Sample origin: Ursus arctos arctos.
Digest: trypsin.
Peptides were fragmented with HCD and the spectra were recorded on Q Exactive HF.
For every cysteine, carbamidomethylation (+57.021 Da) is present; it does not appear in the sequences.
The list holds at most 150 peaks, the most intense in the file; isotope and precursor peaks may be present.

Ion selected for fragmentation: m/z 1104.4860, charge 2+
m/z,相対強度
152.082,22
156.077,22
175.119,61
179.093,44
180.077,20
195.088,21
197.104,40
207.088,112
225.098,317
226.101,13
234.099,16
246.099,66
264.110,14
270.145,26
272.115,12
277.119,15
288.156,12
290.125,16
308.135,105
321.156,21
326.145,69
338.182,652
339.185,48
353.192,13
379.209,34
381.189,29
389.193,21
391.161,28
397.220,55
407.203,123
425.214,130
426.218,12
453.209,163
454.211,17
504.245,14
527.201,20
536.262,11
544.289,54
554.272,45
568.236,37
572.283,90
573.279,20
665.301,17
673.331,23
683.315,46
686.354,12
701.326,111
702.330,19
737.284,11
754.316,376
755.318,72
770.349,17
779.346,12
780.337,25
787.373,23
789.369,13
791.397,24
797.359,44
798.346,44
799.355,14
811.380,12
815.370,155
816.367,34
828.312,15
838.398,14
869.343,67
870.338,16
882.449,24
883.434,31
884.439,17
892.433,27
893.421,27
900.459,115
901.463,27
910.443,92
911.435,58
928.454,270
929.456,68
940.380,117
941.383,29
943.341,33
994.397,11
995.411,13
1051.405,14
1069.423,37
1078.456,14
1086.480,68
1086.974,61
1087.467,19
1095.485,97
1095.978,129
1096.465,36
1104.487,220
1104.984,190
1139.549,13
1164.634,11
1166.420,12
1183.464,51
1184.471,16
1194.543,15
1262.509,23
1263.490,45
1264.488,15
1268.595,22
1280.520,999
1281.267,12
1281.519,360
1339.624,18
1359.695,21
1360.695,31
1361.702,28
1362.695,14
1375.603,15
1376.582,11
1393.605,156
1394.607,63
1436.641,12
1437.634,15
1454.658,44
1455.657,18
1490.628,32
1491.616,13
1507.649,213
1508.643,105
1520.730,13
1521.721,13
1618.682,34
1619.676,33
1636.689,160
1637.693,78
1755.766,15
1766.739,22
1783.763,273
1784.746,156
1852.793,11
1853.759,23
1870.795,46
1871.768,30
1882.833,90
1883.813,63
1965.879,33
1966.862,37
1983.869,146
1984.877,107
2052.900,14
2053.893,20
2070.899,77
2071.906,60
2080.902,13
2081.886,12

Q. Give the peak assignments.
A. 175.119 y1 +R | 338.182 y2 +Y | 453.209 y3 +D | 568.236 y4 +D | 754.316 y5 +W | 869.343 y6 +D | 940.380 y7 +A | 1069.423 y8 +E | 1183.464 y9 +N | 1280.520 y10 +P | 1393.605 y11 +L | 1507.649 y12 +N | 1636.689 y13 +E | 1783.763 y14 +F | 1882.833 y15 +V | 1983.869 y16 +T | 2070.899 y17 +S | 225.098 b2 +HS | 326.145 b3 +T | 425.214 b4 +V | 572.283 b5 +F | 701.326 b6 +E | 815.370 b7 +N | 928.454 b8 +L | 1139.549 b10 +PN | 1268.595 b11 +E | 1339.624 b12 +A | 1454.658 b13 +D | 1755.766 b15 +WD | 1870.795 b16 +D | 321.156 y2-NH3 | 737.284 y5-NH3 | 1051.405 y8-H2O | 1262.509 y10-H2O | 1263.490 y10-NH3 | 1375.603 y11-H2O | 1376.582 y11-NH3 | 1490.628 y12-NH3 | 1618.682 y13-H2O | 1766.739 y14-NH3 | 1965.879 y16-H2O | 2052.900 y17-H2O | 2053.893 y17-NH3 | 207.088 b2-H2O | 308.135 b3-H2O | 407.203 b4-H2O | 554.272 b5-H2O | 683.315 b6-H2O | 797.359 b7-H2O | 798.346 b7-NH3 | 910.443 b8-H2O | 911.435 b8-NH3 | 1436.641 b13-H2O | 1437.634 b13-NH3 | 1852.793 b16-H2O | 1853.759 b16-NH3 | 197.104 a2 | 397.220 a4 | 544.289 a5 | 673.331 a6 | 787.373 a7 | 900.459 a8 | 1095.485 p-H2O(2+) | 1104.487 p(2+) | 270.145 internal STV-H2O | 277.119 internal FE | 288.156 internal STV | 391.161 internal FEN | 504.245 internal FENL | 226.101 b2 M+1 | 339.185 y2 M+1 | 426.218 b4 M+1 | 454.211 y3 M+1 | 702.330 b6 M+1 | 755.318 y5 M+1 | 799.355 b7-NH3 M+1 | 816.367 b7 M+1 | 870.338 y6 M+1 | 901.463 a8 M+1 | 929.456 b8 M+1 | 941.383 y7 M+1 | 1095.978 p-H2O(2+) M+1 | 1104.984 p(2+) M+1 | 1184.471 y9 M+1 | 1264.488 y10-NH3 M+1 | 1281.519 y10 M+1 | 1394.607 y11 M+1 | 1455.657 b13 M+1 | 1508.643 y12 M+1 | 1619.676 y13-H2O M+1 | 1637.693 y13 M+1 | 1984.877 y16 M+1 | 2071.906 y17 M+1

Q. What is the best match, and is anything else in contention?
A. HSTVFENLPNEADWDDYR
ID confidence: 99%

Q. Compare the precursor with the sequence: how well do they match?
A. Calc. m/z 1104.4851, error +0.8 ppm.

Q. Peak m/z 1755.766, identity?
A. m/z 1755.766: b15, the first 15 residues (HSTVFENLPNEADWD), charge 1+.